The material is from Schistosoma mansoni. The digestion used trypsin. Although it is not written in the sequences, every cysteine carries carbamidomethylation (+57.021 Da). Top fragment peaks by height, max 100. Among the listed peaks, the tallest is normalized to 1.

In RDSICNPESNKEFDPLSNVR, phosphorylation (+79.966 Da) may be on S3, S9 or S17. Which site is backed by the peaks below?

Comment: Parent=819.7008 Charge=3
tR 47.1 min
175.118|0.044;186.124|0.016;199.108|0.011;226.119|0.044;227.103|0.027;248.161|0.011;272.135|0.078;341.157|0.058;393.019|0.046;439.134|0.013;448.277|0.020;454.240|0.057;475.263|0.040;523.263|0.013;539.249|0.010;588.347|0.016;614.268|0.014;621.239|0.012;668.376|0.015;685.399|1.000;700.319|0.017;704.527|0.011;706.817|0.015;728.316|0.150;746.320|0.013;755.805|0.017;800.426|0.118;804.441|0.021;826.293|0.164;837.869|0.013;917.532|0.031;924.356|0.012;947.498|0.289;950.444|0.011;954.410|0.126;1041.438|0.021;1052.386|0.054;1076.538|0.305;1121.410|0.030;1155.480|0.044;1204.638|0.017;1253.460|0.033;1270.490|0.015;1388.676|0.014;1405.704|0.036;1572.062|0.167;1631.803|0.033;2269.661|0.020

When tested against b6 at 826.293, b8 at 1052.386 and y12 at 1405.704, the placement at S3 holds and the placement at S9 does not. It is S3, and not S17, that fits y6 at 685.399, y8 at 947.498 and y9 at 1076.538. Site assignment: S3 (RDS(ph)ICNPESNKEFDPLSNVR).

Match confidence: near certain, 99%
What each peak is:
175.118: y1 +R
475.263: y4 +SNV
588.347: y5 +L
685.399: y6 +P
800.426: y7 +D
947.498: y8 +F
1076.538: y9 +E
1204.638: y10 +K
1405.704: y12 +SN
1631.803: y14 +PE
272.135: b2 +RD
439.134: b3 +S(ph)
826.293: b6 +ICN
1052.386: b8 +PE
1253.460: b10 +SN
755.805: b12^2+ +KE
668.376: y6-NH3
1388.676: y12-NH3
341.157: b3-H3PO4
454.240: b4-H3PO4
614.268: b5-H3PO4
728.316: b6-H3PO4
954.410: b8-H3PO4
1041.438: b9-H3PO4
1121.410: b9-H2O
1155.480: b10-H3PO4
706.817: b12-H3PO4^2+
837.869: b14-H3PO4^2+
199.108: PE-CO internal
227.103: PE internal